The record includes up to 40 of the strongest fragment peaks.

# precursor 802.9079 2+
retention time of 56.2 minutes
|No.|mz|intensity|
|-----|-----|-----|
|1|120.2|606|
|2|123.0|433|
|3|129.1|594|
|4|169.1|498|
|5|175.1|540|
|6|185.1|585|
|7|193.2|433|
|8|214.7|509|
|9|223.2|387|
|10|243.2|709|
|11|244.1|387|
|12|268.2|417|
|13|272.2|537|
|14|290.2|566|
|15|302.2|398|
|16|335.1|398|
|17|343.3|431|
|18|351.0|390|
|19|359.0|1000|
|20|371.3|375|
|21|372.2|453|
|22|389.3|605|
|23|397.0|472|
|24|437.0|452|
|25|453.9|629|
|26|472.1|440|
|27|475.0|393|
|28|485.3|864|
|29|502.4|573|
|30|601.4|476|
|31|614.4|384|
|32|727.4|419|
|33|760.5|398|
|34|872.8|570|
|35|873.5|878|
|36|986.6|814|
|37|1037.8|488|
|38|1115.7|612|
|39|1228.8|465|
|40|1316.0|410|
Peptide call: EC(+57.02)SLEILEEILEK 0.99
PTMs: carbamidomethylation on C2
Formula: C69H117N15O26S
Share of listed intensity explained: 31%
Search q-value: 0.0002
Neutral mass: 1603.801 Da
Residues whose order the peaks leave open: E1-C2, L11-K13
Peak annotations: 389.3 y3, 502.4 y4, 760.5 y6, 873.5 y7, 986.6 y8, 1115.7 y9, 1228.8 y10, 290.2 b2, 129.1 y1-H2O, 272.2 b2-H2O, 601.4 b5-H2O

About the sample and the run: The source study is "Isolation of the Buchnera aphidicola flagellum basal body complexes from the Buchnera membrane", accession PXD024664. Organism: Buchnera aphidicola str. APS (Acyrthosiphon pisum). For digestion, trypsin was used. Acquisition was done on Orbitrap Fusion. Fragment tolerance: 0.5 m/z.